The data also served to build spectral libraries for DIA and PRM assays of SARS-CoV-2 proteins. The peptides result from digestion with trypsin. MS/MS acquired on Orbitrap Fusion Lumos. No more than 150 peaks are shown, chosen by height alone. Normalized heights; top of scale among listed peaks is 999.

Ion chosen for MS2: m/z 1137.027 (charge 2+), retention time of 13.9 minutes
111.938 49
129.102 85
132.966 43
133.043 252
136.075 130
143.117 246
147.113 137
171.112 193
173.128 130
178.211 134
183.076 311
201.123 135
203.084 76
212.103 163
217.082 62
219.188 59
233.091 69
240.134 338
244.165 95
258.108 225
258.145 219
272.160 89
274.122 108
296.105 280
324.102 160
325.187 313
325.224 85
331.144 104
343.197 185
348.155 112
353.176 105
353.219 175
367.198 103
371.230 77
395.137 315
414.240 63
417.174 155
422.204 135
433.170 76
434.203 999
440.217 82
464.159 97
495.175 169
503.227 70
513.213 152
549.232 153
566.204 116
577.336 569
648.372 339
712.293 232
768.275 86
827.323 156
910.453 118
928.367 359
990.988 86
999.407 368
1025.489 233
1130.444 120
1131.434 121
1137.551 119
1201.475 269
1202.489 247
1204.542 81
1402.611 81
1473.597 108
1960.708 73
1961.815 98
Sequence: AVSIIEC(cam)DM(ox)NVDFDAPLGYK
P(correct): 0.90
Modifications: carbamidomethylation on C7 and oxidation on M9 | Calculated mass: 2272.0392 Da | Matched intensity: 28% | Bonds covered: 9 of 19 | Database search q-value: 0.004 | Observed mass: 2272.039 Da | Order not fixed by the main ion series: A1-V2, I5-V11, F13-D14, P16-L17, G18-Y19
Peaks accounted for:
- y(1), 147.113
- y(3), 367.198
- y(5), 577.336
- y(6), 648.372
- y(8), 910.453
- y(9), 1025.489
- b(2), 171.112
- b(3), 258.145
- b(4), 371.230
- y(1)-H2O, 129.102
- b(3)-H2O, 240.134
- b(4)-H2O, 353.219
- a(2), 143.117
- Imm-C(cam), 133.043
- Imm-Y, 136.075